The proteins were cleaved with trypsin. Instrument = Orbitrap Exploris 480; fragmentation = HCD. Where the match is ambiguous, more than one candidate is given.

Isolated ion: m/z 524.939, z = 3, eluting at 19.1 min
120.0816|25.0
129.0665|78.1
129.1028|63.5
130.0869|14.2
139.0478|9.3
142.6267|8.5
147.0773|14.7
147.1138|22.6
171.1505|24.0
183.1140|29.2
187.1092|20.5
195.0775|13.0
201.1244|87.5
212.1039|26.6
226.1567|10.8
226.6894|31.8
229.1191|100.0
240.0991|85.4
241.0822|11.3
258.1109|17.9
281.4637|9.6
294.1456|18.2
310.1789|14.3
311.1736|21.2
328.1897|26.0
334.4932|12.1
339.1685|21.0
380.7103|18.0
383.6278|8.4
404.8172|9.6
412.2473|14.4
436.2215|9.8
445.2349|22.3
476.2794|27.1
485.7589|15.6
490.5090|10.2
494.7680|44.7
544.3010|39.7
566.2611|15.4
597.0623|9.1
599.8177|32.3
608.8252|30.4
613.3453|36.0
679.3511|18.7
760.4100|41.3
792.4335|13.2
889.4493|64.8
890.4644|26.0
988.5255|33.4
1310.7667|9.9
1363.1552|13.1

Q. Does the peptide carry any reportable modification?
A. No modification to report.

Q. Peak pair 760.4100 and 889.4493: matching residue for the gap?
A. For a gap of 129.0393, the match is glutamate (E), with residue mass 129.0426.

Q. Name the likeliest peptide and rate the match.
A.
  EQVEVVEFHSNKK, 0.99

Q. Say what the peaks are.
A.
147.1138	y1
476.2794	y4
613.3453	y5
760.4100	y6
380.7103	y6^2
889.4493	y7
445.2349	y7^2
988.5255	y8
494.7680	y8^2
544.3010	y9^2
608.8252	y10^2
258.1109	b2
129.1028	y1-H2O
130.0869	y1-NH3
436.2215	y7-H2O^2
485.7589	y8-H2O^2
599.8177	y10-H2O^2
240.0991	b2-H2O
241.0822	b2-NH3
339.1685	b3-H2O
201.1244	int VE-CO
229.1191	int VE
310.1789	int VEV-H2O
328.1897	int VEV
120.0816	imm(F)

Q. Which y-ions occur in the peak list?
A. y1, y4, y5, y6, y7, y8, y9 and y10.

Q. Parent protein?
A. 40S small subunit processome assembly factor 1 (FSAF1, Q8NDD1), residues 126 to 138.

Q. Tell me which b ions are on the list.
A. b2.

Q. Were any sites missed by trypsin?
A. 1 altogether: after K12.